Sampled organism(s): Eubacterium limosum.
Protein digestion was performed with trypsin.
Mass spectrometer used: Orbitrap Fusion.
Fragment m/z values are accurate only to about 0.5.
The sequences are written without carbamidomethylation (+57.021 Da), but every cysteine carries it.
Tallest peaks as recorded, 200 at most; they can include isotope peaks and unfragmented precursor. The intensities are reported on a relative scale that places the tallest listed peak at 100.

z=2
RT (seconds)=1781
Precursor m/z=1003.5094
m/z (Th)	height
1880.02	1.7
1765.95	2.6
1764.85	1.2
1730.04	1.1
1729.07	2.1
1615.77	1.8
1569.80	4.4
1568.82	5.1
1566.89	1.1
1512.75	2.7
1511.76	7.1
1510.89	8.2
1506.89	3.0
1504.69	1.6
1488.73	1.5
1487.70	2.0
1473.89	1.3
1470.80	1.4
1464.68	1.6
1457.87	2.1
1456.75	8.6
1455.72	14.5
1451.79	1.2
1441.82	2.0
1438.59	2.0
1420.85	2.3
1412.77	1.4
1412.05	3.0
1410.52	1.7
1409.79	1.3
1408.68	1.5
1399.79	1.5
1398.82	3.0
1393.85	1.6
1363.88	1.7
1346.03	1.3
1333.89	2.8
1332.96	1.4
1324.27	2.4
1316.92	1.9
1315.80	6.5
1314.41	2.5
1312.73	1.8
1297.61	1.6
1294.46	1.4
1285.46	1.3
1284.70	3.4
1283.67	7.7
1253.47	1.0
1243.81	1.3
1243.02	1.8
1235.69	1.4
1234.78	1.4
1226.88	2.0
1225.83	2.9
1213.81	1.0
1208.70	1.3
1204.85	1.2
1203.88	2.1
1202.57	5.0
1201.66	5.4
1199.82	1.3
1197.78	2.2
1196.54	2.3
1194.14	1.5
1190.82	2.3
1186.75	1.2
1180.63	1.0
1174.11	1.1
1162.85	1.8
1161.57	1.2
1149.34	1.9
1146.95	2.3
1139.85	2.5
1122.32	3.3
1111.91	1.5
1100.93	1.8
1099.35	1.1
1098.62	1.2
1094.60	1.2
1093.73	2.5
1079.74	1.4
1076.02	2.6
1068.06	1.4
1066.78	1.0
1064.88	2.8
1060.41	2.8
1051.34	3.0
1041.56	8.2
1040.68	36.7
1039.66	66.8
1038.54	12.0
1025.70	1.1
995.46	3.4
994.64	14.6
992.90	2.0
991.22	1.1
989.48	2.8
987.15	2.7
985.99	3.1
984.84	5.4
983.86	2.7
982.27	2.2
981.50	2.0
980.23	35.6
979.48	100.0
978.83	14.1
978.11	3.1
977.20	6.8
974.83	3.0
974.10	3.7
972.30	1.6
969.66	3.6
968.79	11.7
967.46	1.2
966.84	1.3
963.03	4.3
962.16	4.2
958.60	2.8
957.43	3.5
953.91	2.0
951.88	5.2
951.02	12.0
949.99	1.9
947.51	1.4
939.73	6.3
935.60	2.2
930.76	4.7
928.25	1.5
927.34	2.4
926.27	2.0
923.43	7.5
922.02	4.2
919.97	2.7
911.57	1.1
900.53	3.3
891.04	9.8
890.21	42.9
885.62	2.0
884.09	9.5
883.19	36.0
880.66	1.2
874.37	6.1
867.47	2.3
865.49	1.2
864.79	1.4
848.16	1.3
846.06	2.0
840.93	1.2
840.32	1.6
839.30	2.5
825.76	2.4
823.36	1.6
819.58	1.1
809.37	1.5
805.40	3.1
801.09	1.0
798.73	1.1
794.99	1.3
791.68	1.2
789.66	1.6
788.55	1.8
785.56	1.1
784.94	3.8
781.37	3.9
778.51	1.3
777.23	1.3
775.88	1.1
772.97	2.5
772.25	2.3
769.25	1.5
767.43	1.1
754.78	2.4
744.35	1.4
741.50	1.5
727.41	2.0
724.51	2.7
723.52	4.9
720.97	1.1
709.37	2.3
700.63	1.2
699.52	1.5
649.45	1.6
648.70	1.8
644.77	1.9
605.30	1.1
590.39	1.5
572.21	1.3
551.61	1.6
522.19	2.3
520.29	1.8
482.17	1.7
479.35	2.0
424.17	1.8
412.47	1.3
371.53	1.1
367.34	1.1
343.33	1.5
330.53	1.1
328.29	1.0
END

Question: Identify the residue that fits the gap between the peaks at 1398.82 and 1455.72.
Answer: The difference is 56.90, which corresponds to glycine (G), residue mass 57.02.

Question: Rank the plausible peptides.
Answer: {"KLPVIGDSGTPYEEELMK": "secure, 99%"}

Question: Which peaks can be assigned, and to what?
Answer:
* 723.52 = b7
* 724.51 = b7 M+1
* 784.94 = y14²⁺
* 867.47 = b9
* 883.19 = y16²⁺
* 923.43 = y7-H2O
* 939.73 = y17²⁺
* 968.79 = b10
* 969.66 = b10 M+1
* 994.64 = precursor-H2O²⁺
* 1038.54 = y8
* 1196.54 = y10
* 1283.67 = y11
* 1284.70 = y11 M+1
* 1398.82 = y12
* 1399.79 = y12 M+1
* 1455.72 = y13
* 1456.75 = y13 M+1
* 1568.82 = y14
* 1569.80 = y14 M+1
* 1729.07 = b16
* 1730.04 = b16 M+1

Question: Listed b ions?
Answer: b7, b9, b10 and b16.

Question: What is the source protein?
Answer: Iron ABC transporter substrate-binding protein (PTZ04_09190, A0ABT5UNB2), residues 103 to 120; the same sequence is also encoded elsewhere (other genes: 2).

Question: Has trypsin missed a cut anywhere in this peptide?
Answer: Missed sites: 1, after K1.

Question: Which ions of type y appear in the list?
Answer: y8, y10, y11, y12, y13, y14, y16 and y17.